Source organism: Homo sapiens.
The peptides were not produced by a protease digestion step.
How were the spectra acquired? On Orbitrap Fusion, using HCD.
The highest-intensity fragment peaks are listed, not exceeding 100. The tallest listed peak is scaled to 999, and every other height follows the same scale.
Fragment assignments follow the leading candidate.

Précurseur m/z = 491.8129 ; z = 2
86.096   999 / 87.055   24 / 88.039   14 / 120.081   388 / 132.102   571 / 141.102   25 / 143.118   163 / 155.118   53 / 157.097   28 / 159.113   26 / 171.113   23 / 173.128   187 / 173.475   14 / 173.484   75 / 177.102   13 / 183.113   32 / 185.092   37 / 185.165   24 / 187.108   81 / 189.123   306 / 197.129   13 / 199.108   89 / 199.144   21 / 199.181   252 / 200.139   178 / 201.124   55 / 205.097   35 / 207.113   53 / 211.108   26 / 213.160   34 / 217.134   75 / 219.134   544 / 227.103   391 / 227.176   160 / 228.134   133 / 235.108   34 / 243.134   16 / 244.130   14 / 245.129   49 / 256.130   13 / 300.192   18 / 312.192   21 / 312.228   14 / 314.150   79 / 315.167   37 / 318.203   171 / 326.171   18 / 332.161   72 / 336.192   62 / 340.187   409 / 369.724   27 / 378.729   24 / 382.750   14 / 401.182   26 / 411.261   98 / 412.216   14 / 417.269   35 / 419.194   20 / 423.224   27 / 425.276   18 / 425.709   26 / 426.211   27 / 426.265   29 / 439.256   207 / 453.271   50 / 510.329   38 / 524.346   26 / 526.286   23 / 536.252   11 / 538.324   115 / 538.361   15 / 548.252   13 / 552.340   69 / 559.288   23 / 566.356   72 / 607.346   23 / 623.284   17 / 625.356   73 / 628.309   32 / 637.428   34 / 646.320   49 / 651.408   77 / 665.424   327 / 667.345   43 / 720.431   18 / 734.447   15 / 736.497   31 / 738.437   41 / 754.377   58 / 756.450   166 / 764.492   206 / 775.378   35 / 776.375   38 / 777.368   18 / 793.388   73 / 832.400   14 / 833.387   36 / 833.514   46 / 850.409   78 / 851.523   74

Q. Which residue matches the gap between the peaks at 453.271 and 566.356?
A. A gap of 113.085 fits leucine or isoleucine (L/I), residue mass 113.084.

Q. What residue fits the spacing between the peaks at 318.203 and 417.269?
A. Peak-to-peak difference 99.066; matches valine (V), residue mass 99.068.

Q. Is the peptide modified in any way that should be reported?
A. No modification to report.

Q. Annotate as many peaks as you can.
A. {"immonium L/I": 86.096, "y1": 132.102, "internal VS-CO": 159.113, "internal LV-CO": 185.165, "internal VS": 187.108, "internal PE-CO": 199.108, "internal VV": 199.144, "a2": 199.181, "y2-H2O": 201.124, "internal LV": 213.160, "y2": 219.134, "internal PE": 227.103, "b2": 227.176, "internal EL": 243.134, "y3-H2O": 300.192, "internal LVV": 312.228, "y3": 318.203, "internal LPE": 340.187, "y4": 417.269, "a4": 425.276, "internal PELV": 439.256, "b4": 453.271, "internal PELVV": 538.324, "a5": 538.361, "b5": 566.356, "internal PELVVS": 625.356, "a6": 637.428, "b6": 665.424, "a7": 736.497, "y7-H2O": 738.437, "y7": 756.450, "b7": 764.492, "b8-H2O": 833.514, "b8": 851.523}

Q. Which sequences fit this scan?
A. LLPELVVSI
Match confidence: 0.99
Likely co-fragmented peptide: NISPFSFGL (2+), giving y2 189.123, b2 228.134, b3 315.167, y3 336.192, b4 412.216, y4 423.224, b5 559.288, b6 646.320, y6 667.345, y7 754.377, b7 793.388, b8 850.409